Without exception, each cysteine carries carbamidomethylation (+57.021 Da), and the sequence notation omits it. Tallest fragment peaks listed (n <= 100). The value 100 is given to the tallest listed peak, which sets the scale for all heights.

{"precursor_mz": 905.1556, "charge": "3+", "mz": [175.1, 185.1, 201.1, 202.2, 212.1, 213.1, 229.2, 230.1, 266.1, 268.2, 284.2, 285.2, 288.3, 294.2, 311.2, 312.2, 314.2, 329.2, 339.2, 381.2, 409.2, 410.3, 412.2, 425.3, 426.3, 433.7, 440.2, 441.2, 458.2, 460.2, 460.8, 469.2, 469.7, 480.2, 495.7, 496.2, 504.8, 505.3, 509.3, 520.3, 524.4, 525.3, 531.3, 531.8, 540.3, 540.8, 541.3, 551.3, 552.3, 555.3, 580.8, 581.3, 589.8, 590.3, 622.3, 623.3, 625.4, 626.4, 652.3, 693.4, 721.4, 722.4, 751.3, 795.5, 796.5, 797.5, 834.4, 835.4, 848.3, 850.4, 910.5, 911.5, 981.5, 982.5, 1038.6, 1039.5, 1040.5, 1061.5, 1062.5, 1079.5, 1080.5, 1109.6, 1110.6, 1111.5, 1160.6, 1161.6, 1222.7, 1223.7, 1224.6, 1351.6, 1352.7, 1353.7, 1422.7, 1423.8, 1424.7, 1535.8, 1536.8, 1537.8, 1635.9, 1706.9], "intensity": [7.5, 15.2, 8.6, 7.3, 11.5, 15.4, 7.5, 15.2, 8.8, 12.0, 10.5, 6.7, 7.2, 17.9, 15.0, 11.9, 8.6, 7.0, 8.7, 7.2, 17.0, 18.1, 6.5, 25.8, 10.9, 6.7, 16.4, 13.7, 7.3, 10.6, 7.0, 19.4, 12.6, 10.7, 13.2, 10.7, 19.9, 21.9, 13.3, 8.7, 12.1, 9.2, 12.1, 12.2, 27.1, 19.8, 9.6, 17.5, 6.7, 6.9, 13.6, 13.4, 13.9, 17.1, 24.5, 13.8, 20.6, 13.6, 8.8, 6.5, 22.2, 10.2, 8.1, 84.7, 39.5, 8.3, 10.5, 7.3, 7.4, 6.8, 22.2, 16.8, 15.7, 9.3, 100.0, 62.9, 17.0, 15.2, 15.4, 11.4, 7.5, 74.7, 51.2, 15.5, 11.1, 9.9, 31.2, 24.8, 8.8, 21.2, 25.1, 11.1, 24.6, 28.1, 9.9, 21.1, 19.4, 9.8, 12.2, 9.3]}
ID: QTVEPDPVAAAVLAELAGADGITVHLR (0.99)
Formula: C119H197N33O39
Precursor mass error: +0.1 ppm
Share of listed intensity explained: 51%
Backbone bonds with an ion: 19 of 26
Protein: Pyridoxine 5'-phosphate synthase (pdxJ, Q10X41)
Position in protein: 19-45
Fragment assignments:
- y1, 175.1
- b2-H2O, 212.1
- b2-NH3 or y3^2+, 213.1
- b2, 230.1
- y2, 288.3
- b3-H2O, 311.2
- b3, 329.2
- y3, 425.3
- b8^2+, 433.7
- b4-H2O, 440.2
- b4, 458.2
- y4, 524.4
- y5, 625.4
- b6-H2O, 652.3
- y7, 795.5
- y7 iso1, 796.5
- b8-H2O, 848.3
- y8, 910.5
- y9, 981.5
- y9 iso1, 982.5
- y10, 1038.6
- y10 iso1, 1039.5
- b11-H2O, 1061.5
- b11-NH3, 1062.5
- b11, 1079.5
- b11 iso1, 1080.5
- y11, 1109.6
- y11 iso1, 1110.6
- b12-H2O, 1160.6
- y12, 1222.7
- y12 iso1, 1223.7
- y13, 1351.6
- y14, 1422.7
- y15, 1535.8
- y15 iso1, 1536.8

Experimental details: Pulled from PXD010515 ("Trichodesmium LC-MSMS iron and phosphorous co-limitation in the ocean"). Material from Trichodesmium erythraeum IMS101 was analysed. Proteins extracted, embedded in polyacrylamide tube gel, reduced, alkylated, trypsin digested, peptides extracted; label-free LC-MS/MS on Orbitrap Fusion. The sample: strain: IMS101. The proteins were cleaved with trypsin. Note that the instrument was Orbitrap Fusion. The fragment scans are low resolution (about ±0.5 m/z).